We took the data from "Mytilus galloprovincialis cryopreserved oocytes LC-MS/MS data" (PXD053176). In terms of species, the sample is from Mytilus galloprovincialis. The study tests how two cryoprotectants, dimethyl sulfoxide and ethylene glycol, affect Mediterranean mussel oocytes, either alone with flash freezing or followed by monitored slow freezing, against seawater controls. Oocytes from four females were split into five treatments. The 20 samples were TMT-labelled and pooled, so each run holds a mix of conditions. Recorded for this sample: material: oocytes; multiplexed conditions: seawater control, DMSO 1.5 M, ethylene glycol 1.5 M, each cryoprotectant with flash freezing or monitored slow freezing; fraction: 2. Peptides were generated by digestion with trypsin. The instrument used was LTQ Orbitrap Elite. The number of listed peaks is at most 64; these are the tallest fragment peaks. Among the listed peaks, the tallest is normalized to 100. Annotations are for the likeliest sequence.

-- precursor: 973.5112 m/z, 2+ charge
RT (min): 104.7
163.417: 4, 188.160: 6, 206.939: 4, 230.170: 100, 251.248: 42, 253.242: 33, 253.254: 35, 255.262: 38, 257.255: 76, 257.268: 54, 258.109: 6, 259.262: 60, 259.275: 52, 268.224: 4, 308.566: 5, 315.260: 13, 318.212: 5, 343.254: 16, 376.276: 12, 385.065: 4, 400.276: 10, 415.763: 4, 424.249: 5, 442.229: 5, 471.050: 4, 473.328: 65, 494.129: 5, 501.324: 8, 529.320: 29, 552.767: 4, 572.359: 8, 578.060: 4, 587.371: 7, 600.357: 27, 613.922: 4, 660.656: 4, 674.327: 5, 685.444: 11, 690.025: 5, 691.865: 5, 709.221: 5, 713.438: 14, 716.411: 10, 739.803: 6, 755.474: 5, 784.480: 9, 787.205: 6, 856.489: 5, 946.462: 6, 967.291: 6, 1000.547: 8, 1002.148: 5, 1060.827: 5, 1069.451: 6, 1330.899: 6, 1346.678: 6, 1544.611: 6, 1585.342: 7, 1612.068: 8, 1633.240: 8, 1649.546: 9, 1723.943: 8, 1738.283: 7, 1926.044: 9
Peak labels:
ion	m/z
intact tag	230.170
GEA internal	258.109
a1	315.260
b1	343.254
y1	376.276
b2	400.276
y2	473.328
a3	501.324
b3	529.320
a4	572.359
y3	587.371
b4	600.357
a5	685.444
b5	713.438
y4	716.411
b6	784.480
y6	946.462
b8	1000.547
y10	1346.678
Matches: {"[+229.1629]-IGEAIATDDDENPK[+229.1629]": 0.99}
Mods: a TMT 6/10/11-plex tag on the N-terminus and a TMT 6/10/11-plex tag on K14
Mass error: +1.7 ppm
Explained intensity: 38%
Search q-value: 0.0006
Organism: Mytilus galloprovincialis
Precursor neutral mass: 1945.008 Da
Stretches of unproven order: T7-D8